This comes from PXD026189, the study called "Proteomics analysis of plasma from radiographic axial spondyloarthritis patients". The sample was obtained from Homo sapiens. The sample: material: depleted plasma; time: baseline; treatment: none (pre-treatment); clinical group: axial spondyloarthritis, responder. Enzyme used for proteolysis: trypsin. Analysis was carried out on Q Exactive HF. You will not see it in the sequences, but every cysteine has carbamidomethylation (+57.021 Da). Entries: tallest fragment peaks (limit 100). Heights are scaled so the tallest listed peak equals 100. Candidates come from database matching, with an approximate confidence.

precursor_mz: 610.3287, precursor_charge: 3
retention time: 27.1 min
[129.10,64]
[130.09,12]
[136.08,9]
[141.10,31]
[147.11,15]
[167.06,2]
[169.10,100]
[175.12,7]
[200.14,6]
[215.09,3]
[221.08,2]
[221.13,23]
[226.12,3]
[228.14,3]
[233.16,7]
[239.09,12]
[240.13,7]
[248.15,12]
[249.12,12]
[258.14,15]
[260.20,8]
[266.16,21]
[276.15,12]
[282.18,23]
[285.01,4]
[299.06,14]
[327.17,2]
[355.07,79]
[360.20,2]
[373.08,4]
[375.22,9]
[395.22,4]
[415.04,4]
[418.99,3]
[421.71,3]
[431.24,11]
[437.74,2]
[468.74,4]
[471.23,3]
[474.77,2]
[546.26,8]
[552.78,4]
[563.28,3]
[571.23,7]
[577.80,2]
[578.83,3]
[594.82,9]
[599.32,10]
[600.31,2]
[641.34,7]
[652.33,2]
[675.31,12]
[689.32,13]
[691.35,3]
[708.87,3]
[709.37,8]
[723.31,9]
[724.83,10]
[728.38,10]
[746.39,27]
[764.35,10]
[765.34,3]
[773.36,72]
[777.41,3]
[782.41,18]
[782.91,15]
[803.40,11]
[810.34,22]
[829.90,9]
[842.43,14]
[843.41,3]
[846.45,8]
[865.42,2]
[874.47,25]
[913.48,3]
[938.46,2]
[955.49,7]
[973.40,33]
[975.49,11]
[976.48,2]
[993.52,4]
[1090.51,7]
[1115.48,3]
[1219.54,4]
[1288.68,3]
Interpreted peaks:
y1-H2O 129.10
y1-NH3 130.09
y1 147.11
b2-H2O 248.15
y2-H2O 258.14
b2 266.16
y2 276.15
y3 375.22
b3-H2O 395.22
b7++ 421.71
y7++ 437.74
y10++ 594.82
y5 599.32
b5 641.34
y11++ 652.33
y12++ 708.87
b6 728.38
y6 746.39
b13++ 777.41
y13++ 782.41
b7 842.43
y14++ 846.45
y7 874.47
b8-NH3 938.46
b8 955.49
What it could be:
1. HKFLDSNIKFSHVEK: 99%
Molecular formula: C84H129N23O23; Theoretical neutral mass: 1827.9632 Da; Intensity explained: 31%; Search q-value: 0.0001; Protein match: Apolipoprotein B-100 (APOB, P04114); Protein positions: 1428-1442; Organism: Homo sapiens; Order not fixed by the main ion series: S11-H12
Probably co-isolated: TFYSCTTEGR (2+, m/z 611.26): y1 175.12, b2 249.12, y5 563.28, y6 723.31, y7 810.34, y8 973.40